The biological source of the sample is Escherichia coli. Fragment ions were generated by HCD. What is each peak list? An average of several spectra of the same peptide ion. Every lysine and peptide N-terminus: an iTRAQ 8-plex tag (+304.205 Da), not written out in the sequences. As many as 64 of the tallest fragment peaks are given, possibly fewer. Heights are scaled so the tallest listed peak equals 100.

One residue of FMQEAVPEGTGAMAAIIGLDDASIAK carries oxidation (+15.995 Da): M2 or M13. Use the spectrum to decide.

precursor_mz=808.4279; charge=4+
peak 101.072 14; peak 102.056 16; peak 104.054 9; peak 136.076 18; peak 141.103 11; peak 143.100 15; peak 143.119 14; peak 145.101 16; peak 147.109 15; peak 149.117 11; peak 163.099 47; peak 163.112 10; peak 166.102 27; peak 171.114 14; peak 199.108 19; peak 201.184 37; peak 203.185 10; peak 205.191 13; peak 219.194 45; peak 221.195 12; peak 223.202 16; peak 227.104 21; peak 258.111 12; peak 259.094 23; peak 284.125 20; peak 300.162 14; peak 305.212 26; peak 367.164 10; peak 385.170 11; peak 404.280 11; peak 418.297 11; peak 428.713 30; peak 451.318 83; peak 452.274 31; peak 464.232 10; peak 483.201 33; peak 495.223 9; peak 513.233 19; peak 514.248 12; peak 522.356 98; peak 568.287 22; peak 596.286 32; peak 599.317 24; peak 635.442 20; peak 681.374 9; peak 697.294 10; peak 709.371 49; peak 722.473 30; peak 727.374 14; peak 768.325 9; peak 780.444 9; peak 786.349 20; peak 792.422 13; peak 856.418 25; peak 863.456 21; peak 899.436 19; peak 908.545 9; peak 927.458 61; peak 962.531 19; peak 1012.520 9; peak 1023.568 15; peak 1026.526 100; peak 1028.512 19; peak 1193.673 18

When tested against b4 at 856.418, b5 at 927.458 and b6 at 1026.526, the placement at M2 holds and the placement at M13 does not. It is on M2, making the peptide FM[Oxidation]QEAVPEGTGAMAAIIGLDDASIAK.

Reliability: confident, 99%
Annotated peaks: 101.072 Q immonium, 102.056 E immonium, 104.054 M immonium, 143.119 int. AV-CO, 171.114 int. AV, 199.108 int. PE-CO, 227.104 int. PE, 258.111 int. QE, 284.125 int. PEG, 305.212 intact tag, 385.170 int. PEGT, 451.318 y1, 513.233 int. PEGTGA, 522.356 y2, 599.317 b2, 635.442 y3, 709.371 b3-H2O, 722.473 y4, 727.374 b3, 792.422 b4-CH4SO, 856.418 b4, 863.456 b5-CH4SO, 908.545 y6, 927.458 b5, 962.531 b6-CH4SO, 1023.568 y7, 1026.526 b6, 1193.673 y9